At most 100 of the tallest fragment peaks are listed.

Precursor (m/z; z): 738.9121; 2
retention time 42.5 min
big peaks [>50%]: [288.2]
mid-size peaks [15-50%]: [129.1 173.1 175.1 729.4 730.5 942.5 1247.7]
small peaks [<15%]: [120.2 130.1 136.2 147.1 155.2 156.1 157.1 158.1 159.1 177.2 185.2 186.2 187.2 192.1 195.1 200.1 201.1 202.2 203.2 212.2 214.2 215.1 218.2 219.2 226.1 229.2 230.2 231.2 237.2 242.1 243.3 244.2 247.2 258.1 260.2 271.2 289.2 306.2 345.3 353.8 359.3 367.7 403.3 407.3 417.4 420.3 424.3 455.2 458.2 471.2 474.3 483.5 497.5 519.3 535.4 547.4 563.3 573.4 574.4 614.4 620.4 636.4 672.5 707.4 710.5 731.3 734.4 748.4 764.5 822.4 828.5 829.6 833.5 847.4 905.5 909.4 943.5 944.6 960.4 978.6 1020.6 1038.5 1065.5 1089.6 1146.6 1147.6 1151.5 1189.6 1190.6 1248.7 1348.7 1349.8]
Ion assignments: 288.2 [y_2+]; 729.4 [y_7+]; 1247.7 [y_12+]; 942.5 [y_9+]; 175.1 [y_1+]; 730.5 [y_7+ M+1]; 1248.7 [y_12+ M+1]; 1146.6 [y_11+]; 828.5 [y_8+]; 157.1 [y_1-H2O+]; 1147.6 [y_11+ M+1]; 1348.7 [y_13+]; 1349.8 [y_13+ M+1]; 943.5 [y_9+ M+1]; 1089.6 [y_10+]; 271.2 [y_2-NH3+]; 212.2 [b_2-H2O+]; 120.2 [immonium F]; 573.4 [y_5+]; 230.2 [b_2+]; 1189.6 [b_12+]; 748.4 [b_7+]; 474.3 [y_4+]; 672.5 [y_6+]; 403.3 [y_3+]; 1190.6 [b_12+ M+1]; 574.4 [y_5+ M+1]; 535.4 [b_5+]
Top candidate: KTTGFNVGVVADLR - 99%
Modified residues: none; Molecular formula: C65H109N19O20; Calculated monoisotopic mass: 1475.8096 Da; Cleavages seen: 13 of 13; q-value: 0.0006; Protein match: Outer membrane protein beta-barrel domain-containing protein (BB050_01152, A0AAC9D0P6); Residues the ladder does not order: none

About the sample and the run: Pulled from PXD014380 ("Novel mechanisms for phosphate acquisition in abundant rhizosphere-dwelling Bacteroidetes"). In terms of species, the sample is from Flavobacterium sp. 316. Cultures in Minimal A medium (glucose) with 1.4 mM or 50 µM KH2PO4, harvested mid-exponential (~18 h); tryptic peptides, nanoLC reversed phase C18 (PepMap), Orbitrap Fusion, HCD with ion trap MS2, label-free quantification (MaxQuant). The sample: strain: DSM2064 (UW101); treatment: phosphate deplete; dose: 50 µM KH2PO4; medium: Minimal A medium with glucose. The proteins were cleaved with trypsin. Instrument of acquisition: Orbitrap Fusion ETD. Fragments were measured at unit resolution, so match them within 0.5 m/z.